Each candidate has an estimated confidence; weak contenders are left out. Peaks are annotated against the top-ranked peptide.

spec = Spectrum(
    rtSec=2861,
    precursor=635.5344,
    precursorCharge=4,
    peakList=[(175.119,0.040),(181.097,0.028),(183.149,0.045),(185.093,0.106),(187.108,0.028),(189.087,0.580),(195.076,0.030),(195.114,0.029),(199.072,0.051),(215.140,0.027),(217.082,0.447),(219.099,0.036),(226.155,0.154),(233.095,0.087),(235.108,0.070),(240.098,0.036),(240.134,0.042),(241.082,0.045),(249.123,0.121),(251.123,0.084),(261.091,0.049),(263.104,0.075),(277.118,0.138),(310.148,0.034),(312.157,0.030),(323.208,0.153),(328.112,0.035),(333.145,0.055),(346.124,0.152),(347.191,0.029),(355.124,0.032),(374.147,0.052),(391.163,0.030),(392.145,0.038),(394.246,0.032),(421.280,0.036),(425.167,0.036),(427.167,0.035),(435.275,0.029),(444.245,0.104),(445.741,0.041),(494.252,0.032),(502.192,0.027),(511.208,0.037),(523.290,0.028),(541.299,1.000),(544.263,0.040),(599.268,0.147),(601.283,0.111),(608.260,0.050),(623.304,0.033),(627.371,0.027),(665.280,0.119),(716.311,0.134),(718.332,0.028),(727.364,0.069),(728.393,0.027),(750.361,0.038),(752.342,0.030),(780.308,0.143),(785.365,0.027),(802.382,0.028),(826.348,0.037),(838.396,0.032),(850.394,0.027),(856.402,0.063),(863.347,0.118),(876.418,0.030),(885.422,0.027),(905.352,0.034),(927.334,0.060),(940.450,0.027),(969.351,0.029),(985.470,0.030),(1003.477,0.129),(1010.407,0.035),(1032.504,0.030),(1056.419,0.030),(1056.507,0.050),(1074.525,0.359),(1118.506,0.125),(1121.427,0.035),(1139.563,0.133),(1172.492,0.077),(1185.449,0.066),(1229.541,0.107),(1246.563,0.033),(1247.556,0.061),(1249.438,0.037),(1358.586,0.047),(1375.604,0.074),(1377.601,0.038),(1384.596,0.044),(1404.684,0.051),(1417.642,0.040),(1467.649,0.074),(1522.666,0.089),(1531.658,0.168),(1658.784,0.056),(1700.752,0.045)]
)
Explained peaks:
  219.099 y2+
  347.191 y3+
  444.245 y4+
  541.299 y5+
  785.365 y7+
  1139.563 y10+
  1658.784 y14+
  217.082 b2+
  346.124 b3+
  523.290 y5-H2O+
  885.422 y15-NH3++
  199.072 b2-H2O+
  328.112 b3-H2O+
  189.087 a2+
  323.208 int PPK
  391.163 int QDF
  392.145 int DFE
  394.246 int PPKA
  599.268 int PKEED
Call: SEEMFEQDFEKPKEEDPPKAE
P(correct): 0.90
Alternative assignments: none close
Modifications: none | Elemental formula: C110H163N25O42S | Precursor mass error: -0.9 ppm | Share of listed intensity explained: 39% | Bond coverage: 9 of 20 | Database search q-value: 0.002 | Protein match: Enamelin (ENAM, Q9NRM1) | Position in protein: 216-236 | Organism: Homo sapiens | Residues whose order the peaks leave open: S1-E2, M4-Q7, D8-K11, P12-E14, E15-D16, A20-E21

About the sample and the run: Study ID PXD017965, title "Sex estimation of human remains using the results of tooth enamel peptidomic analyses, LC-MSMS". The sample was taken from Homo sapiens. Enamel etched with 1.5 M HCl (three 4-min or one 10-min incubation), dried, desalted on SDB-XC StageTips; nanoLC on 50 cm C18 column, Q Exactive Plus, data-dependent HCD MS/MS. Conditions of this sample: material: tooth enamel (archaeological remains). The spectra come from peptides that were not subjected to protease digestion.